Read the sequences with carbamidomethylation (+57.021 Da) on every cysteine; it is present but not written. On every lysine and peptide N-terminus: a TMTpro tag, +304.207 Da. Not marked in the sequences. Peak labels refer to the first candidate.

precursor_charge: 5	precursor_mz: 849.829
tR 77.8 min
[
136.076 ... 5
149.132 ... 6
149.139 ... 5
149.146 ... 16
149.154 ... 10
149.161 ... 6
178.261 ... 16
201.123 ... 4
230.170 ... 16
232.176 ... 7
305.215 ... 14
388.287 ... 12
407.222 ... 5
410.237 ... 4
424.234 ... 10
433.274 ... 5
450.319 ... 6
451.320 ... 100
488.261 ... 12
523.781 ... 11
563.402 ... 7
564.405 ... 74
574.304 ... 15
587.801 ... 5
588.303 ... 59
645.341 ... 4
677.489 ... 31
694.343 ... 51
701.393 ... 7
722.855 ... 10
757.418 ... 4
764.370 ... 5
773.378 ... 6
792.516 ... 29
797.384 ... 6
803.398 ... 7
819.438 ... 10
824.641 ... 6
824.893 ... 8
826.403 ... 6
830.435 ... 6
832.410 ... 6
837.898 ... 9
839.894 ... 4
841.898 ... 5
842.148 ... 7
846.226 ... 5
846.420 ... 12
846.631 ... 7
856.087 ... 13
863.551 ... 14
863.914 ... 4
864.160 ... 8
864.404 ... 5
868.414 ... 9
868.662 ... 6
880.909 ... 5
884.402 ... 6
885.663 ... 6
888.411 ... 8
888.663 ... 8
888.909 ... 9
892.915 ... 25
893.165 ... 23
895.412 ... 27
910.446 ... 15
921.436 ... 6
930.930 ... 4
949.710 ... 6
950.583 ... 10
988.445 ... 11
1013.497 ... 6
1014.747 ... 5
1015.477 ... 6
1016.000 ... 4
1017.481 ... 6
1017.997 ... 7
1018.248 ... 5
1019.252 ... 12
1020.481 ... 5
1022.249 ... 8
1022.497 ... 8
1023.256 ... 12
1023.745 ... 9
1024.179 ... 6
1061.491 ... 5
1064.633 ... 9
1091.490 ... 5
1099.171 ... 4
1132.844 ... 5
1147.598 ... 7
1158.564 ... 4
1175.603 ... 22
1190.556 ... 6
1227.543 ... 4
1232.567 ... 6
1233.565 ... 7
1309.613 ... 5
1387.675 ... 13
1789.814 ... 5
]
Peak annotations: no ion series assigned
Likeliest peptide: no reliable match
Precursor neutral mass: 4244.109 Da

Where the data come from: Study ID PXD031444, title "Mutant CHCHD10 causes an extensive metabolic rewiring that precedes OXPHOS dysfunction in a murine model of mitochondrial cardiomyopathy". The sample was obtained from Mus musculus. Sample conditions: material: heart. Protein cleavage by trypsin. Acquisition details: instrument Orbitrap Fusion Lumos, fragmentation HCD.